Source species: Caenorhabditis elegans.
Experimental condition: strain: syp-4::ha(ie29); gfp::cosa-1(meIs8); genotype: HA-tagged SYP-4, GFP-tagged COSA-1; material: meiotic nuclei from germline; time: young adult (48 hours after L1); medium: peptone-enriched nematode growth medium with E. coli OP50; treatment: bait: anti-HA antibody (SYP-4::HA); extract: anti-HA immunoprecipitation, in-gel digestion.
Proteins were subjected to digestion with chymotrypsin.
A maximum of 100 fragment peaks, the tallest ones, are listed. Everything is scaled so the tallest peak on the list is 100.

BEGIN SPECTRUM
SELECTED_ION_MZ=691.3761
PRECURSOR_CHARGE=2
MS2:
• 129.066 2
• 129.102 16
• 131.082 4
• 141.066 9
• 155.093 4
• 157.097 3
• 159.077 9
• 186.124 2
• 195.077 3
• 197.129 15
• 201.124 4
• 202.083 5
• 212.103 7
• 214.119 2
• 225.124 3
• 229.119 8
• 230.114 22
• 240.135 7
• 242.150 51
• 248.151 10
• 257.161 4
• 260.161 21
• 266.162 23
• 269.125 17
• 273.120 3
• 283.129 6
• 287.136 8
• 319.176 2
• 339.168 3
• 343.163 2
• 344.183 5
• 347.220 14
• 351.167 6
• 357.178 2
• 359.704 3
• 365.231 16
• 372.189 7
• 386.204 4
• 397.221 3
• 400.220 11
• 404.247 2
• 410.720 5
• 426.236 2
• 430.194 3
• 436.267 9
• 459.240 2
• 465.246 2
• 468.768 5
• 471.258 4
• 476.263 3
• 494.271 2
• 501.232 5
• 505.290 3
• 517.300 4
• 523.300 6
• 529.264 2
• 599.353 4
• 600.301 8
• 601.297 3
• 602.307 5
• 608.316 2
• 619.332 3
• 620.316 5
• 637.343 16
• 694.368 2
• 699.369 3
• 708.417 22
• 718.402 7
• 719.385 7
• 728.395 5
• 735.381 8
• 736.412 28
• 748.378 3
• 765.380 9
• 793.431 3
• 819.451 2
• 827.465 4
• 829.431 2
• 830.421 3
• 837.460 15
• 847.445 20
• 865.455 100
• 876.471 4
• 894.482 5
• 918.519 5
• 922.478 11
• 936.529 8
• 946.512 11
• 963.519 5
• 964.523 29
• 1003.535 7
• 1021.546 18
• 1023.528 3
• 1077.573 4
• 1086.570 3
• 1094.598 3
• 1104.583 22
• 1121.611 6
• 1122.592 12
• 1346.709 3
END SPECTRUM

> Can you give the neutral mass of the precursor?
With 1.00728 as the proton mass, (m/z − 1.00728) × 2 = 1380.738 Da.

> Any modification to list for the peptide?
None.

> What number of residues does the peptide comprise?
13 residues long.

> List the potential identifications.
{"HKVASNVEVGTQL": 0.99}

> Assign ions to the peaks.
b8	865.455
y2-H2O	242.150
b9	964.523
b7	736.412
b2	266.162
b11-H2O	1104.583
a7	708.417
TQ internal	230.114
y2	260.161
b8-H2O	847.445
b10	1021.546
GTQ-H2O internal	269.125
b6	637.343
VG-CO internal	129.102
b3	365.231
a8	837.460
b3-H2O	347.220
b11	1122.592
y4-H2O	400.220
b9-H2O	946.512
b2-H2O	248.151
AS-H2O internal	141.066
AS internal	159.077
b4	436.267
VE internal	229.119
a9	936.529
GTQ internal	287.136
VASN internal	372.189
b7-NH3	719.385
TQ-H2O internal	212.103
b10-H2O	1003.535
b7-H2O	718.402
b5	523.300
b6-NH3	620.316
SN internal	202.083
y3-NH3	344.183
AS-CO internal	131.082
VE-CO internal	201.124
y5	517.300
VGTQ internal	386.204
SNVE internal	430.194
VG internal	157.097
b5-H2O	505.290
b6-H2O	619.332
b7-H2O(2+)	359.704
a11	1094.598
ASN internal	273.120
NV internal	214.119
NVE internal	343.163
b6(2+)	319.176
NV-CO internal	186.124